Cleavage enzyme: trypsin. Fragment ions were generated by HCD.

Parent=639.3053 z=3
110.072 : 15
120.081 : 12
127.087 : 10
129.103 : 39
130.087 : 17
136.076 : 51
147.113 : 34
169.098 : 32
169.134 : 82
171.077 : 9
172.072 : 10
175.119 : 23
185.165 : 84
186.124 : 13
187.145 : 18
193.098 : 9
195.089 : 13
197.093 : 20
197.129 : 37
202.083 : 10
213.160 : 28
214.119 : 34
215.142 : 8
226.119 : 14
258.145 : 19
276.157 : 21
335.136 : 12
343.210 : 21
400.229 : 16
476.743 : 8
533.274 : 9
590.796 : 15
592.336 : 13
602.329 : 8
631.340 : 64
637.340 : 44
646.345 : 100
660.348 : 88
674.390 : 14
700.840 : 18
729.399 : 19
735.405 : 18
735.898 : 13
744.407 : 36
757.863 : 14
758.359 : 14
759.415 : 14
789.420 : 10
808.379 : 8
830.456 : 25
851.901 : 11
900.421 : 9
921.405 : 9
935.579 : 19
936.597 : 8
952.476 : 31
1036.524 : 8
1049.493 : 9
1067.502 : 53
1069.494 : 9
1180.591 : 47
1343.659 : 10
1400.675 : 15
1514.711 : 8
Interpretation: VNSTNGYIDYDRLEEK
Estimated probability: 0.99
Modified residues: none
Formula: C82H126N22O31
Calculated mass: 1914.8959 Da
Mass error: -1.0 ppm
Bond coverage: 12 of 15
Residues the ladder does not order: V1-N2, R12-E14
Annotation:
110.072 : 15 "?"
120.081 : 12 "?"
127.087 : 10 "?"
129.103 : 39 "y1-H2O"
130.087 : 17 "y1-NH3"
136.076 : 51 "imm Y"
147.113 : 34 "y1"
169.098 : 32 "?"
169.134 : 82 "?"
171.077 : 9 "?"
172.072 : 10 "?"
175.119 : 23 "?"
185.165 : 84 "?"
186.124 : 13 "a2"
187.145 : 18 "?"
193.098 : 9 "?"
195.089 : 13 "?"
197.093 : 20 "b2-NH3"
197.129 : 37 "?"
202.083 : 10 "?"
213.160 : 28 "?"
214.119 : 34 "b2"
215.142 : 8 "?"
226.119 : 14 "?"
258.145 : 19 "y2-H2O"
276.157 : 21 "y2"
335.136 : 12 "internal-NGY"
343.210 : 21 "?"
400.229 : 16 "?"
476.743 : 8 "y7²⁺"
533.274 : 9 "?"
590.796 : 15 "y9²⁺"
592.336 : 13 "?"
602.329 : 8 "?"
631.340 : 64 "?"
637.340 : 44 "?"
646.345 : 100 "?"
660.348 : 88 "?"
674.390 : 14 "y5"
700.840 : 18 "y11²⁺"
729.399 : 19 "?"
735.405 : 18 "?"
735.898 : 13 "?"
744.407 : 36 "?"
757.863 : 14 "y12²⁺"
758.359 : 14 "y12²⁺ 13C"
759.415 : 14 "?"
789.420 : 10 "y6"
808.379 : 8 "y13²⁺"
830.456 : 25 "?"
851.901 : 11 "y14²⁺"
900.421 : 9 "y15-NH3²⁺"
921.405 : 9 "?"
935.579 : 19 "?"
936.597 : 8 "?"
952.476 : 31 "y7"
1036.524 : 8 "?"
1049.493 : 9 "y8-H2O"
1067.502 : 53 "y8"
1069.494 : 9 "?"
1180.591 : 47 "y9"
1343.659 : 10 "y10"
1400.675 : 15 "y11"
1514.711 : 8 "y12"